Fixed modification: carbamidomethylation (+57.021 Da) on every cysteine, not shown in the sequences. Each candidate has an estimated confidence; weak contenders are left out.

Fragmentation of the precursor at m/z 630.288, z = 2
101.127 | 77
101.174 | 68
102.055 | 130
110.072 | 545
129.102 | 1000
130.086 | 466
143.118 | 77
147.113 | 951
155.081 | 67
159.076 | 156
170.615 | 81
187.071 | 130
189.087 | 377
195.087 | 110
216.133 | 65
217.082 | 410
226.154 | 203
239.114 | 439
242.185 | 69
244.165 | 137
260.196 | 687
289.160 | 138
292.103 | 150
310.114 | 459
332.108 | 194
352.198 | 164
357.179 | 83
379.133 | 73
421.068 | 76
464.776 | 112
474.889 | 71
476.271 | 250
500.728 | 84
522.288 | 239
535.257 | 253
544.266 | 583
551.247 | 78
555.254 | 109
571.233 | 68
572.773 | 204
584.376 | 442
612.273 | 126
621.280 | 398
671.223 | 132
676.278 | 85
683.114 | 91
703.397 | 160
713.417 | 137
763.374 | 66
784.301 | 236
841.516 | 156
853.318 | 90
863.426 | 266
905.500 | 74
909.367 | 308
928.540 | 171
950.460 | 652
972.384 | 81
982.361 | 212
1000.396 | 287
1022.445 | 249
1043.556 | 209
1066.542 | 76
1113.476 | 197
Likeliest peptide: DGHSCNLSELK [99%]
Chemical formula: C50H82N16O20S; Share of listed intensity explained: 56%; Backbone bonds with an ion: 9 of 10; Source protein: Cyclase (Mp_6g02310, A0AAF6BMP5); Order taken from the database: S8-E9
Explained peaks:
102.055: E immonium
110.072: H immonium
129.102: y1-H2O
130.086: y1-NH3
147.113: y1
195.087: internal GH
242.185: y2-H2O
260.196: y2
292.103: b3-H2O
310.114: b3
379.133: b4-H2O
476.271: y4
535.257: y9-H2O++
544.266: y9++
572.773: y10++
621.280: precursor-H2O++
671.223: b6
703.397: y6
784.301: b7
853.318: b8-H2O
863.426: y7
950.460: y8
982.361: b9-H2O
Probable co-eluting peptide: SEDSKEPNLLK/2 at m/z 630.33, with b2 217.082, b3 332.108, y5 584.376, b6 676.278, y6 713.417, y7 841.516, y8 928.540

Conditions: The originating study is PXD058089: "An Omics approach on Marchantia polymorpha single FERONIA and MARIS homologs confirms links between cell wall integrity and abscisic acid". Species: Marchantia polymorpha. The sample: run type: fraction series; material: thallus with rhizoids; pooled conditions: Tak-1, Tak-2, Mpfer-1, Mpmri-1; extract: strong cation exchange fractionation; fraction: SCX fraction 6. Protease for the digest: trypsin. Fragmentation: HCD; instrument: Q Exactive Plus.